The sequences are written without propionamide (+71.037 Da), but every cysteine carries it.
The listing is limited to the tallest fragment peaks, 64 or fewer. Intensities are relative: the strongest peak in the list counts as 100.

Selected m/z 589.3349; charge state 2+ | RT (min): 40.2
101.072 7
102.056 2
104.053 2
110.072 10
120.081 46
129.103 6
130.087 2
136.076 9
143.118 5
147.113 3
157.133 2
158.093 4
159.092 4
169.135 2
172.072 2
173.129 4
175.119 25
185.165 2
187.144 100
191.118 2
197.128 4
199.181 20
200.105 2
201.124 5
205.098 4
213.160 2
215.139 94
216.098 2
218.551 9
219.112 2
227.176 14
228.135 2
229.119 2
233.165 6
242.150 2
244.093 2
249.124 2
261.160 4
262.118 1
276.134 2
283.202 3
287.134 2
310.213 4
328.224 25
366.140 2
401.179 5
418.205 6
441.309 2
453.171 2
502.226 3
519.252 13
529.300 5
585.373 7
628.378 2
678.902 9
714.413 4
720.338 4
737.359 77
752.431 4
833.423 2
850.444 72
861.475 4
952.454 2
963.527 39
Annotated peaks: 175.119 -> y1, 418.205 -> y3, 519.252 -> y4, 737.359 -> y6, 850.444 -> y7, 963.527 -> y8, 215.139 -> b2, 328.224 -> b3, 441.309 -> b4, 158.093 -> y1-NH3, 287.134 -> y2-NH3, 401.179 -> y3-NH3, 502.226 -> y4-NH3, 720.338 -> y6-NH3, 833.423 -> y7-NH3, 197.128 -> b2-H2O, 310.213 -> b3-H2O, 187.144 -> a2, 191.118 -> int. FA-CO, 199.181 -> int. LI-CO, 216.098 -> int. TN, 219.112 -> int. FA, 227.176 -> int. LI, 233.165 -> int. LF-CO, 244.093 -> int. NE, 261.160 -> int. LF, 102.056 -> immonium E, 120.081 -> immonium F
Possible identities:
- TLILFATNER - very high
Modifications: none
Cleavages seen: 6 of 9
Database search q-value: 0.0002
Neutral mass: 1176.655 Da
Residues whose order the peaks leave open: T1-L2, F5-A6, N8-E9

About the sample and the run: Digestion of the proteins employed trypsin. Run on Q Exactive.